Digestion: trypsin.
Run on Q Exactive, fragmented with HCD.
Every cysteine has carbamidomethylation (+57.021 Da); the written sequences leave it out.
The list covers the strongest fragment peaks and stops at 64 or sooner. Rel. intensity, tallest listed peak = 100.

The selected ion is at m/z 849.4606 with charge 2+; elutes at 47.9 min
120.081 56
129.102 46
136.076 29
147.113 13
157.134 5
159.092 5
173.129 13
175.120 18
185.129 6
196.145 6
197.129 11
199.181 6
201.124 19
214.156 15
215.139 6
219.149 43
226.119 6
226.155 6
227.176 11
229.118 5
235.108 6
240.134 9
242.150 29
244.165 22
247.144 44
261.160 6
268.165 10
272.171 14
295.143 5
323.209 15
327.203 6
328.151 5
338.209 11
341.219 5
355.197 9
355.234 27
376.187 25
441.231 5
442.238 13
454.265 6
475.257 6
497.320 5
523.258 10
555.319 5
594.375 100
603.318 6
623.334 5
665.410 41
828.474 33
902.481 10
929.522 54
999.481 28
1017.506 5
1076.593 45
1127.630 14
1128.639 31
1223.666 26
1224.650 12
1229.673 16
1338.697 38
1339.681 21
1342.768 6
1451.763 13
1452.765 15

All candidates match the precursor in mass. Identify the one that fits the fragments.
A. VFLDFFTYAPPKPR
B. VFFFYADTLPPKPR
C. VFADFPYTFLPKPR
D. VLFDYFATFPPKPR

Choice A (VFLDFFTYAPPKPR). Matched fragment ions of the b and y series: 13 for A, 6 for B, 5 for C and 7 for D.

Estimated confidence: very high, 99%
Explained peaks: [(594.375, "y5"), (120.081, "Imm-F"), (929.522, "y8"), (1076.593, "y9"), (247.144, "b2"), (219.149, "a2"), (665.410, "y6"), (1338.697, "y11"), (828.474, "y7"), (136.076, "Imm-Y"), (1223.666, "y10"), (376.187, "internal-FLD"), (201.124, "internal-LD-CO"), (175.120, "y1"), (323.209, "internal-PPK"), (1452.765, "y12 isotope"), (272.171, "y2"), (1451.763, "y12"), (523.258, "internal-FLDF"), (475.257, "b4"), (235.108, "internal-YA"), (226.155, "internal-PK"), (261.160, "internal-FL"), (229.118, "internal-LD"), (295.143, "internal-FF"), (497.320, "y4")]